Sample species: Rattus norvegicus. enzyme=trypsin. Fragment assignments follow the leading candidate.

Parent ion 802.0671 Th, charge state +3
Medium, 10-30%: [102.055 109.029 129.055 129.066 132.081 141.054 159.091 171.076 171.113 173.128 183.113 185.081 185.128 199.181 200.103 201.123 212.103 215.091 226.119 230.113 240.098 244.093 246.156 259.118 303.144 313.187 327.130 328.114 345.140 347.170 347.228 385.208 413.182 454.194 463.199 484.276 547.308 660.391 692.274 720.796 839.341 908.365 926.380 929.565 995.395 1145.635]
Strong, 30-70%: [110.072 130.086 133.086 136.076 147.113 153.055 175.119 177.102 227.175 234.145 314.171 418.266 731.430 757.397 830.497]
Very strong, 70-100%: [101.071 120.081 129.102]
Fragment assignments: 147.11 [y1 +K] | 234.15 [y2 +S] | 347.23 [y3 +L] | 418.27 [y4 +A] | 547.31 [y5 +Q(deam)] | 660.39 [y6 +L] | 731.43 [y7 +A] | 830.50 [y8 +V] | 929.57 [y9 +V] | 1145.64 [y11 +DT] | 129.10 [y1-H2O] | 130.09 [y1-NH3] | 201.12 [y4-NH3++] | 240.10 [b2-NH3] | 692.27 [b7-NH3] | 839.34 [b8-NH3] | 926.38 [b9-NH3] | 463.20 [b9-H2O++] | 101.07 [a1] | 314.17 [internal ALQ(deam)] | 327.13 [internal TQD-H2O] | 345.14 [internal TQD] | 385.21 [internal ALQ(deam)A] | 110.07 [imm(H)] | 120.08 [imm(F)]
Candidate: QQNSHGGFSSTQDTVVALQ(deam)ALSK
Reliability: strong
Mods: deamidation on Q19 | Chemical formula: C101H162N30O38 | Calculated mass: 2403.1666 Da | Mass error: +5.3 ppm | Matched intensity: 49% | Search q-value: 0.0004 | Neutral mass: 2403.179 Da | Order taken from the database: Q1-Q12, D13-T14